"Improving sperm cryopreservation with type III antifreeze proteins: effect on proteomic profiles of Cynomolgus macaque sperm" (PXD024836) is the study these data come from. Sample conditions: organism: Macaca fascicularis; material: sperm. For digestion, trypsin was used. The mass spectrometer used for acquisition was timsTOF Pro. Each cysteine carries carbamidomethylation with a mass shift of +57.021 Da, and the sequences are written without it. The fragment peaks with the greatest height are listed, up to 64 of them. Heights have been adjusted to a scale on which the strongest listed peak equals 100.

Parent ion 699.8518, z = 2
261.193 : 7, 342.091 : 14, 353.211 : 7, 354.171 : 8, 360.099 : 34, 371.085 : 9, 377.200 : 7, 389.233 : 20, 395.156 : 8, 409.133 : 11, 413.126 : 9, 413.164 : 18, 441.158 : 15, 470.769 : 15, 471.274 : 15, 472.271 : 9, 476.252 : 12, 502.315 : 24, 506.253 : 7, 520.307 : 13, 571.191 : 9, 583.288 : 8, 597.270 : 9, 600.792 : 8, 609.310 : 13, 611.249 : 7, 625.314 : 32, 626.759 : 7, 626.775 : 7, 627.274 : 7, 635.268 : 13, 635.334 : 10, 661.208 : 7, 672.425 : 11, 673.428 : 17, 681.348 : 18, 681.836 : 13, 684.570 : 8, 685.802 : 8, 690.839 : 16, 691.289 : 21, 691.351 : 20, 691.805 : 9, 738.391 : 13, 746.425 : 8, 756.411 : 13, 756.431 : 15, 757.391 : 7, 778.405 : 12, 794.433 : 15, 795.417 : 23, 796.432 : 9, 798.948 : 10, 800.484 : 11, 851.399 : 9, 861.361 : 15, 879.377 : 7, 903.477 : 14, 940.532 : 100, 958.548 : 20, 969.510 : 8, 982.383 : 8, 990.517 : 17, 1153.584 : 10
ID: EDDVGT(-h2o)GAGLLEIK
Confidence: 0.85
Alternatives: none
Elemental formula: C60H99N15O23
Monoisotopic mass: 1397.7038 Da
Explained intensity: 37%
Bonds covered: 7 of 13
Precursor neutral mass: 1397.689 Da
Residues the ladder does not order: G5-T6, G7-A8, G9-L10, E12-K14
Peak labels:
342.091,b3-H2O
360.099,b3
389.233,y3
441.158,b4-H2O
470.769,y10++
471.274,y10++ isotope
502.315,y4
520.307,y11++
635.334,y13++
672.425,y6
690.839,precursor-H2O++
691.351,precursor-NH3++
800.484,y8
879.377,b10-H2O
940.532,y10